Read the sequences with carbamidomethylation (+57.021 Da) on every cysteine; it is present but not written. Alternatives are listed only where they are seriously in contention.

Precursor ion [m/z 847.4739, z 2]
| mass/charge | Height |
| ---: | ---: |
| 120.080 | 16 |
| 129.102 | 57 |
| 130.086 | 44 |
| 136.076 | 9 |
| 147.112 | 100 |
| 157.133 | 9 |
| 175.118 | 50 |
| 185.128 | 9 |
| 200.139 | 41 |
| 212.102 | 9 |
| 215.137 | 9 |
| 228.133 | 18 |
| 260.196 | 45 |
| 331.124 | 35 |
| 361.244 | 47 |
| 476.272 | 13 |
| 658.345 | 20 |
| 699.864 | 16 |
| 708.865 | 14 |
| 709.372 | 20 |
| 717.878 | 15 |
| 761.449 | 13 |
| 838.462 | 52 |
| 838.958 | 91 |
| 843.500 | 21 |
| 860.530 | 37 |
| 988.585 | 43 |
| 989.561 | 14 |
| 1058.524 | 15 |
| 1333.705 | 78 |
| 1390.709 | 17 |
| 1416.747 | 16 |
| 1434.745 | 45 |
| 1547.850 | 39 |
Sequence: QVSYK(me3)VIQTEDTIK, 0.55
Observed mass: 1692.933 Da
Fragment ions:
mz,ion
129.102,y1-H2O
130.086,y1-NH3
136.076,immonium Y
147.112,y1
200.139,a2
215.137,internal TI
228.133,b2
260.196,y2
361.244,y3
476.272,y4
658.345,b11-H2O^2
708.865,b12-H2O^2
709.372,b12-NH3^2
717.878,b12^2
838.462,parent-H2O^2
838.958,parent-NH3^2
843.500,b7-NH3
860.530,b7
988.585,b8
1333.705,b11
1416.747,b12-H2O
1434.745,b12
1547.850,b13

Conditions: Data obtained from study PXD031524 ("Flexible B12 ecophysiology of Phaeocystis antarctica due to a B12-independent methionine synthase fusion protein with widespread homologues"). The sample was prepared from Phaeocystis antarctica. Proteins were digested with trypsin. Instrument | Q Exactive.